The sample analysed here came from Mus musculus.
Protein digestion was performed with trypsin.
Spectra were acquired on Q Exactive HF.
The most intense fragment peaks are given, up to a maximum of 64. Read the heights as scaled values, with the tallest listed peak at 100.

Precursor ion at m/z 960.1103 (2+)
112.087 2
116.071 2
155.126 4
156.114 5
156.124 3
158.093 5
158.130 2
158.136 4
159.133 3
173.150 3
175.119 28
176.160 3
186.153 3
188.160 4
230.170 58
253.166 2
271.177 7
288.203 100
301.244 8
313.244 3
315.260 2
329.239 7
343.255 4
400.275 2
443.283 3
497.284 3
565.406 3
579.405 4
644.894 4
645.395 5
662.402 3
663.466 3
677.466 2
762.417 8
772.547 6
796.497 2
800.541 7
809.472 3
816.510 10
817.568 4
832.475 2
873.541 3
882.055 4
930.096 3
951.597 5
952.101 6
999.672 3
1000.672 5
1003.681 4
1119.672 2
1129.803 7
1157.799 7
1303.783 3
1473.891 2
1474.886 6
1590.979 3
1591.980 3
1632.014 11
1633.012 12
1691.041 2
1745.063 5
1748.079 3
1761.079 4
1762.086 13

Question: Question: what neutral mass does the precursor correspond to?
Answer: The calculation (m/z − 1.00728) × 2 returns 1918.206 Da.

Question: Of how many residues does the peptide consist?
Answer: Length: 10 residues.

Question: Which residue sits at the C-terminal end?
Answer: R (arginine).

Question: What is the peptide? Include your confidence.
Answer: {"[+229.1629]-VNK[+229.1629]K[+229.1629]PVYDLR": "99%"}

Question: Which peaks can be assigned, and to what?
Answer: imm. R-NH3 at 112.09 | y(1)-NH3 at 158.09 | y(1) at 175.12 | whole tag at 230.17 | y(2)-NH3 at 271.18 | y(2) at 288.20 | a(1) at 301.24 | b(1) at 329.24 | b(2) at 443.28 | b(6)++ at 677.47 | y(6) at 762.42 | a(3) at 772.55 | b(3) at 800.54 | b(8)++ at 816.51 | precursor-NH3++ at 951.60 | precursor-NH3++ isotope at 952.10 | y(7) at 1119.67 | a(4) at 1129.80 | b(4) at 1157.80 | y(9) at 1590.98 | y(9) isotope at 1591.98 | b(8) at 1632.01 | b(8) isotope at 1633.01

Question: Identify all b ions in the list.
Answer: b1, b2, b3, b4, b6 and b8.

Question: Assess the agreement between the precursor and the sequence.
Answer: The mass error is +4.6 ppm, as the calculated m/z is 960.1059.

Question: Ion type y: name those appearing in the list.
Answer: y1, y2, y6, y7 and y9.